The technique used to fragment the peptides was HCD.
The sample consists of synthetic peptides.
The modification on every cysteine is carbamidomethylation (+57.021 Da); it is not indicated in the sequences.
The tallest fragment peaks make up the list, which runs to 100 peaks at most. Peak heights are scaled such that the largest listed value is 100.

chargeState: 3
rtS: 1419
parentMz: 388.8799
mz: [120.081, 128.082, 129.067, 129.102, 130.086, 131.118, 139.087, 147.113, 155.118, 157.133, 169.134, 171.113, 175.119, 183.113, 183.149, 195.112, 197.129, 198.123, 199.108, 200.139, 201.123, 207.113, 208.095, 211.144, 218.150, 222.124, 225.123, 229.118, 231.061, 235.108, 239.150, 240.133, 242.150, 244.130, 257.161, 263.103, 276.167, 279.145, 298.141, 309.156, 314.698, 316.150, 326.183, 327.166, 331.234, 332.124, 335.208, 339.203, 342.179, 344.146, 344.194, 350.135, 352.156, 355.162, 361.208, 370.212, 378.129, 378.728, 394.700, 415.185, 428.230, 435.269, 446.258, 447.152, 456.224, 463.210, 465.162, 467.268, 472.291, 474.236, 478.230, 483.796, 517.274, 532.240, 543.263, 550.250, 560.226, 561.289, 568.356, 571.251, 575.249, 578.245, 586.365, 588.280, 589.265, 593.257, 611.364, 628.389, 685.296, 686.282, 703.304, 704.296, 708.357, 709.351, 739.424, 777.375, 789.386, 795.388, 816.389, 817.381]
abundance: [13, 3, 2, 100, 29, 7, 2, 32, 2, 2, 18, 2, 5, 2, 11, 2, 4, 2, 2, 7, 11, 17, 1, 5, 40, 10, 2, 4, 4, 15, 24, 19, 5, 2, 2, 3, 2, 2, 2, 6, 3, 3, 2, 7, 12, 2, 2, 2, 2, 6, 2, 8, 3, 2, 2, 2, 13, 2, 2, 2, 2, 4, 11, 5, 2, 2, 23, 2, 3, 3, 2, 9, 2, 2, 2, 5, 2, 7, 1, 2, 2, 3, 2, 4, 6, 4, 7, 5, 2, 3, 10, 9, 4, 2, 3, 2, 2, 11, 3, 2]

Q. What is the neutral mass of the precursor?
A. 1163.618 Da, from (m/z − 1.00728) × 3.

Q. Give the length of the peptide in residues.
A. Residue count: 10.

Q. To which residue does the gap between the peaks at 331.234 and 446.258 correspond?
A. A gap of 115.024 fits aspartate (D), residue mass 115.027.

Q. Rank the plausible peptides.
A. IQKSFDDIAK (prob. 99%)

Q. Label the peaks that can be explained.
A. 120.081 -> immonium F, 129.102 -> y_1-H2O+, 130.086 -> y_1-NH3+, 147.113 -> y_1+, 200.139 -> y_2-H2O+, 201.123 -> y_2-NH3+, 218.150 -> y_2+, 225.123 -> b_2-NH3+, 242.150 -> b_2+, 326.183 -> internal-QKS-H2O, 331.234 -> y_3+, 332.124 -> internal-SFD-H2O, 344.146 -> internal-DDI, 344.194 -> internal-QKS, 350.135 -> internal-SFD, 378.129 -> internal-FDD, 415.185 -> internal-DDIA, 446.258 -> y_4+, 465.162 -> internal-SFDD, 478.230 -> internal-KSFD, 517.274 -> y_9-H2O++, 561.289 -> y_5+, 708.357 -> y_6+, 777.375 -> y_7-H2O+, 795.388 -> y_7+, 816.389 -> b_7-H2O+, 817.381 -> b_7-NH3+